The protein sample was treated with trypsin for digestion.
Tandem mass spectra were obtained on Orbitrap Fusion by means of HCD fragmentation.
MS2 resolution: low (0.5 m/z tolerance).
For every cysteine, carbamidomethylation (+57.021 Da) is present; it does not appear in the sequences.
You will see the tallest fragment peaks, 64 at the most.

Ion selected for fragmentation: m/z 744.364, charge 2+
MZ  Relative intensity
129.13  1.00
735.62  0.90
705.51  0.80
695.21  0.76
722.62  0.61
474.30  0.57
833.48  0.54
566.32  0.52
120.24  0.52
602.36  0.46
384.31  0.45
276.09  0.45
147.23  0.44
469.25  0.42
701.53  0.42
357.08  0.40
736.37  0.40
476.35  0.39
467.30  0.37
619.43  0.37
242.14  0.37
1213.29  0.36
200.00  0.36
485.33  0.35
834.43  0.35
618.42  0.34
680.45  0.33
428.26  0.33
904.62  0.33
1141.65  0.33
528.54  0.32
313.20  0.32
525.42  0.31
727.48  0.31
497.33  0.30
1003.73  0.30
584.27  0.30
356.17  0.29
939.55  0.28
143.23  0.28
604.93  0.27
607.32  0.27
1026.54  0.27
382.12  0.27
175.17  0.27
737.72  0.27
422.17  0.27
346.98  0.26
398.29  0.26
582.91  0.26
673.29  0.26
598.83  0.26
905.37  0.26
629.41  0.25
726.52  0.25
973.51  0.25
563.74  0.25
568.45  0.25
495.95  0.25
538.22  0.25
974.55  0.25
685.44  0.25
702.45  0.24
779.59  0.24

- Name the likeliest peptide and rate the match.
  AGFADSMEKEFKK
Posterior probability: 99%

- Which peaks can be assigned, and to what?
  120.24 is imm(F); 129.13 is b(2); 147.23 is y(1); 276.09 is b(3); 346.98 is b(4); 422.17 is y(3); 680.45 is y(11)++ or b(7); 735.62 is p-H2O++; 939.55 is y(7); 1026.54 is y(8); 1141.65 is y(9)

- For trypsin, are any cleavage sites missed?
  2, C-terminal to K9 and K12.